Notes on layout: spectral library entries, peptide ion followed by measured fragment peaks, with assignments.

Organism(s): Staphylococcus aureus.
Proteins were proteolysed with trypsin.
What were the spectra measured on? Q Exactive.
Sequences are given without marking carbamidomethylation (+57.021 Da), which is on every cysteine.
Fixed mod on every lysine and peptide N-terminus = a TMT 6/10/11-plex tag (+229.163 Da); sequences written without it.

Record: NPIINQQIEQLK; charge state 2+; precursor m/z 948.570
-----
101.071  22 (imm. Q)
110.072  38
173.150  65
175.119  28
175.156  38
183.149  100 (int. PI-CO)
186.153  26
188.160  45
211.144  99 (int. PI)
229.167  25
230.170  785 (whole tag)
243.109  36 (int. NQ)
247.197  26
299.192  20
300.223  19
316.218  281 (a1)
324.228  35 (int. PII)
325.187  20
329.238  27
343.210  32
344.213  999 (b1)
354.141  21
356.193  21 (int. INQ)
371.168  50 (int. NQQ)
371.192  23 (int. QIE)
376.276  498 (y1)
430.286  21
438.271  38 (int. PIIN)
441.266  246 (b2)
462.267  28
467.227  22
484.251  49 (int. INQQ)
489.360  255 (y2)
526.355  265 (a3)
537.323  33 (b3-NH3)
554.350  571 (b3)
566.329  38 (int. PIINQ)
597.336  18
599.408  33 (y3-H2O)
613.292  22
617.418  282 (y3)
639.439  86 (a4)
667.434  365 (b4)
672.413  32
677.362  36
694.388  49 (int. PIINQQ)
715.268  22
728.450  46 (y4-H2O)
746.461  347 (y4)
753.485  20 (a5)
756.445  18
768.453  21 (y11-NH3++)
781.477  177 (b5)
798.503  41
807.472  33
854.439  37
859.545  236 (y5)
869.531  23
878.440  31
881.540  29 (a6)
895.116  23
895.451  85
895.784  27
909.535  131 (b6)
926.562  37
931.544  25
936.516  30
939.567  39 (parent-H2O++)
969.594  36 (y6-H2O)
970.576  54 (y6-NH3)
987.603  154 (y6)
1009.599  31 (a7)
1020.569  30 (b7-NH3)
1037.595  182 (b7)
1064.576  23
1097.650  24 (y7-H2O)
1098.635  54 (y7-NH3)
1115.663  129 (y7)
1133.654  20 (b8-NH3)
1150.679  97 (b8)
1177.656  22
1212.684  56 (y8-NH3)
1229.704  360 (y8)
1240.672  33
1262.697  22 (b9-NH3)
1279.722  95 (b9)
1296.745  20
1325.763  32 (y9-NH3)
1342.790  225 (y9)
1353.762  38
1390.751  20 (b10-NH3)
1407.779  79 (b10)
1455.873  30 (y10)
1520.864  39 (b11)
1535.901  55 (y11-NH3)
1552.926  375 (y11)
1666.969  57
1720.990  26
1738.006  82
1879.104  338
-----
P(correct): 99%

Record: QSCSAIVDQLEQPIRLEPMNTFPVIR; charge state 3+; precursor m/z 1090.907
-----
101.071  94 (imm. Q)
112.087  41 (imm. R-NH3)
116.071  52
120.081  216 (imm. F)
136.076  44
156.113  52
169.133  104 (int. PV-CO)
173.149  62
175.119  666 (y1)
175.156  41
183.149  65
186.087  42
188.160  48
197.128  176 (int. PV)
230.170  528 (whole tag)
244.093  68 (int. DQ)
247.197  70
257.124  42
271.176  155 (y2-NH3)
288.203  52 (y2)
295.128  41
310.212  48 (int. PVI)
330.233  245 (a1)
343.143  41 (int. PMN)
343.161  63 (int. VDQ)
350.218  103
358.228  504 (b1)
382.184  54
417.265  57 (a2)
445.260  172 (b2)
467.297  244 (y4-NH3)
484.324  232 (y4)
577.296  94 (a3)
592.344  43
605.291  171 (b3)
614.363  41 (y5-NH3)
631.393  114 (y5)
664.327  57 (a4)
692.323  202 (b4)
732.439  72 (y6)
735.365  103 (a5)
745.349  91 (b5-H2O)
763.359  638 (b5)
829.454  52 (y7-NH3)
846.482  63 (y7)
848.448  77 (a6)
876.443  724 (b6)
975.512  382 (b7)
994.558  45
1074.576  800 (y9)
1084.909  147 (parent-H2O+++)
1203.618  146 (y10)
1218.597  189 (b9)
1303.687  41 (a10)
1304.675  69
1316.702  191 (y11)
1331.682  145 (b10)
1455.774  68 (y12-NH3)
1460.724  198 (b11)
1548.291  76
1556.800  245
1588.783  108 (b12)
1665.914  275 (y14-NH3)
1682.939  175 (y14)
1775.953  49
1792.985  125 (y15-H2O)
1810.998  502 (y15)
1955.021  100 (b15)
2053.123  49 (y17)
2068.096  68 (b16)
2163.171  143 (y18-H2O)
2169.154  73 (a17)
2181.189  999 (y18)
2197.145  365 (b17)
2279.177  54 (y19-NH3)
2296.206  122 (y19)
2395.278  127 (y20)
2425.240  60 (b19)
2508.360  111 (y21)
2539.279  103 (b20)
2579.406  125 (y22)
2596.319  65
2612.341  110 (a21)
2622.321  85 (b21-H2O)
2640.327  130 (b21)
2666.429  170 (y23)
2759.403  143 (a22)
2787.402  148 (b22)
2826.462  149 (y24)
2884.442  41 (b23)
2913.492  427 (y25)
2983.515  54 (b24)
3024.537  80
3041.548  100
3096.580  161 (b25)
3113.588  589
3179.723  43
3226.690  125
3240.701  57
3253.694  343
-----
P(correct): 99%

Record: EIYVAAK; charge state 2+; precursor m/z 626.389
-----
101.071  19
102.055  20 (imm. E)
110.072  242
111.073  28
112.087  20
115.087  17
116.071  19
119.049  20
120.081  114
132.141  42
136.076  424 (imm. Y)
158.092  58
173.149  71
175.118  164
175.156  45
185.164  22
186.123  23
186.153  54
188.160  89
195.113  49
199.180  29
201.087  19
221.095  23
225.097  17
228.134  24
229.166  127
230.170  999 (whole tag)
232.140  19
248.181  263
249.159  32 (int. IY-CO)
273.211  23
277.155  41 (int. IY)
287.191  19
300.240  67
313.153  19
313.243  19
328.235  151
331.217  240 (a1)
344.212  37
359.212  622 (b1)
365.241  60
371.277  24
376.275  403 (y1)
399.272  265
406.269  19
432.221  18
433.297  91
444.302  146 (a2)
445.261  43
447.312  277 (y2)
450.799  47
471.312  20
472.296  393 (b2)
473.325  21
477.273  23
484.361  45
489.359  20
512.356  285
518.350  440 (y3)
541.318  43
543.260  68
558.346  37
560.277  28
572.287  20
580.365  128
587.337  26
598.404  122
600.282  67
607.366  72 (a3)
616.351  45
617.378  53 (parent-H2O++)
617.422  204 (y4)
635.359  522 (b3)
659.347  70
663.447  23
671.428  44
688.363  31
706.434  55 (a4)
734.428  373 (b4)
735.349  40
760.432  24
763.346  74
772.432  50
780.481  343 (y5)
805.465  310 (b5)
850.512  21
876.502  131 (b6)
877.425  26
893.566  197 (y6)
894.506  20
926.402  25
1004.592  23
1022.610  106
1076.631  18
1092.660  45
1093.525  36
1093.647  268
1119.675  24
1144.659  62
1233.644  32
-----
P(correct): 99%

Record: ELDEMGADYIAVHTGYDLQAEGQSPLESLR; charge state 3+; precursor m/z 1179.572
-----
104.053  37 (imm. M)
110.072  727 (imm. H)
136.076  622 (imm. Y)
158.092  30 (y1-NH3)
175.119  199 (y1)
193.108  22
195.088  24
230.170  181 (whole tag)
237.135  73 (int. VH)
239.114  138 (int. HT)
244.093  107 (int. GAD)
248.181  23
249.160  28 (int. YI-CO)
251.103  38
277.154  29 (int. YI)
308.172  34 (int. AVH)
331.218  54 (a1)
338.182  29 (int. VHT)
340.186  26 (int. PLE)
344.213  27
348.192  23 (int. YIA)
359.213  148 (b1)
375.133  51 (int. MGAD)
375.235  139 (y3)
376.276  45
431.205  25
437.166  30 (int. TGYD)
444.302  26 (a2)
450.255  36
472.297  76 (b2)
473.329  29
504.278  35 (y4)
549.322  24
556.215  44
574.226  91
587.324  336 (b3)
673.293  23
687.312  23
688.372  31 (a4)
697.388  43 (y6-NH3)
714.414  169 (y6)
716.367  262 (b4)
744.330  23
786.392  62
801.446  135 (y7)
815.362  28
847.406  266 (b5)
868.442  37
890.959  192
904.427  247 (b6)
913.476  57
929.505  33 (y8)
947.468  27 (a7)
975.466  229 (b7)
986.527  316 (y9)
1015.445  23
1072.483  46 (b8-H2O)
1089.488  33
1090.493  999 (b8)
1097.562  26 (y10-H2O)
1115.571  146 (y10)
1186.606  219 (y11)
1225.561  46 (a9)
1253.556  635 (b9)
1296.661  23 (y12-H2O)
1297.647  61 (y12-NH3)
1314.664  143 (y12)
1338.643  30 (a10)
1366.638  307 (b10)
1427.749  267 (y13)
1437.677  400 (b11)
1508.748  31 (a12)
1525.750  26 (y14-NH3)
1536.746  264 (b12)
1542.776  125 (y14)
1673.803  80 (b13)
1705.842  57 (y15)
1728.847  24
1762.860  260 (y16)
1774.848  76 (b14)
1781.913  480
1813.860  36 (b15-H2O)
1831.868  36 (b15)
1845.894  26 (y17-H2O)
1863.912  234 (y17)
1966.943  38 (a16)
1982.955  126 (y18-H2O)
1994.946  33 (b16)
2000.967  235 (y18)
2091.942  41 (b17-H2O)
2109.964  121 (b17)
2171.077  27 (y20)
2223.049  30 (b18)
2351.106  48 (b19)
2358.248  131
2422.141  24 (b20)
2716.499  33
2933.473  32
3293.615  34
3518.695  60
-----
P(correct): 99%

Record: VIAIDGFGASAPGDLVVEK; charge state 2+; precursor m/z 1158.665
-----
120.081  34 (imm. F)
173.150  45
175.156  28
185.128  18 (int. IA)
186.153  23
188.160  38
230.170  816 (whole tag)
248.181  22
270.108  146 (int. PGD)
300.240  17
301.244  341 (a1)
328.235  29
328.255  26
329.238  826 (b1)
330.270  17
341.145  18 (int. APGD)
355.197  47
357.176  14 (int. AIDG)
375.272  17
376.276  517 (y1)
383.192  121 (int. PGDL)
414.328  116 (a2)
441.319  18
441.340  16
442.323  709 (b2)
448.182  14
454.266  37
457.326  29
473.283  15
482.261  105 (int. PGDLV)
485.365  78 (a3)
487.308  40 (y2-H2O)
504.315  15
505.318  457 (y2)
512.354  30
513.360  988 (b3)
517.204  17
523.250  13
537.311  13
553.303  14
553.336  16
561.267  15
571.824  14
581.329  54 (int. PGDLVV)
588.241  17
598.449  81 (a4)
603.384  16
604.387  519 (y3)
622.320  15
625.441  15
625.479  20
626.443  423 (b4)
643.469  19
669.484  24
701.325  17
703.455  203 (y4)
710.371  37
740.466  33
741.470  999 (b5)
798.492  262 (b6)
815.538  15
816.538  419 (y5)
856.478  22
917.565  182 (a7)
927.516  16
931.572  57 (y6)
945.560  262 (b7)
988.588  60 (y7)
1002.582  277 (b8)
1045.625  42 (a9)
1067.630  36 (y8-H2O)
1073.619  244 (b9)
1084.639  31
1085.640  994 (y8)
1132.657  33
1142.640  98 (b10-H2O)
1156.677  182 (y9)
1203.692  36 (a11)
1213.678  202 (b11-H2O)
1225.702  20 (y10-H2O)
1231.688  201 (b11)
1243.709  214 (y10)
1314.746  79 (y11)
1353.759  13 (y12-H2O)
1371.768  206 (y12)
1500.791  106 (b14)
1518.834  51 (y13)
1557.844  23 (y14-H2O)
1575.857  290 (y14)
1613.877  34 (b15)
1672.872  17 (y15-H2O)
1690.885  139 (y15)
1712.943  42 (b16)
1803.968  55 (y16)
1812.006  22 (b17)
1875.004  71 (y17)
1941.061  22 (b18)
1988.093  39 (y18)
2158.197  31
2298.313  95
-----
P(correct): 99%